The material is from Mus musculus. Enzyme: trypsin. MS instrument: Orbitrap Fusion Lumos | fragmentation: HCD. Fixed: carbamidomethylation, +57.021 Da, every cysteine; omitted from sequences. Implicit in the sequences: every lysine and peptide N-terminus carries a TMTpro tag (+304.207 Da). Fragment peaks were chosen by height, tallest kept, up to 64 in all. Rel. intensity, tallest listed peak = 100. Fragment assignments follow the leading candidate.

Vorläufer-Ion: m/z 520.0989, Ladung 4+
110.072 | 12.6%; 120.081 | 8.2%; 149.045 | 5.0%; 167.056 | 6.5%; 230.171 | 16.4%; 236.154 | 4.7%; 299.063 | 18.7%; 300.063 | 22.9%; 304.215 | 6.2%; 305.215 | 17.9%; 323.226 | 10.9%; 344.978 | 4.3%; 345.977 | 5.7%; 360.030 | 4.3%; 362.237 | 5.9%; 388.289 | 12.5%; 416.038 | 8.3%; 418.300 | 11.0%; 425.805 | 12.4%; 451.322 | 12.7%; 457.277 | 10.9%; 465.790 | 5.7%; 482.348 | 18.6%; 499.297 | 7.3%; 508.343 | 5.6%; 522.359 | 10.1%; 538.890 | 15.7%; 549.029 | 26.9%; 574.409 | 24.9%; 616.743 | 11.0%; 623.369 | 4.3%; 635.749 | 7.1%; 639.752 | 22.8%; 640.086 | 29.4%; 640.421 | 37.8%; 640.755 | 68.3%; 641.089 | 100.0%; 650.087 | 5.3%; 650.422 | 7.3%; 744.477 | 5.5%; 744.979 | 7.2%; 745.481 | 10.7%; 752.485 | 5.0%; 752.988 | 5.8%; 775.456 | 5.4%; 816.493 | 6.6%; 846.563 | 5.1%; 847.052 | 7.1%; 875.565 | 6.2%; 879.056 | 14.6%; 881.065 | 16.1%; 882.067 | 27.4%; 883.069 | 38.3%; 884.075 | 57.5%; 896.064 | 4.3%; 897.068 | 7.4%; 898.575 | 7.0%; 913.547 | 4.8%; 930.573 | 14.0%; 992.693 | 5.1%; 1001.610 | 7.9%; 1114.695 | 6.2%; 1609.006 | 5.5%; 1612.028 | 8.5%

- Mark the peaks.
  451.32 (y1 +K) | 304.22 (y2++ +R) | 930.57 (y5 +PPE) | 465.79 (y5++) | 1001.61 (y6 +A) | 1114.70 (y7 +I) | 418.30 (b1 +I) | 425.81 (b2++ +K) | 482.35 (b3++ +I) | 538.89 (b4++ +I) | 574.41 (b5++ +A) | 816.49 (y4-NH3) | 913.55 (y5-NH3) | 457.28 (y5-NH3++) | 305.22 (intact tag)

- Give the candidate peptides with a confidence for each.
  IKIIAPPERK
Confidence: high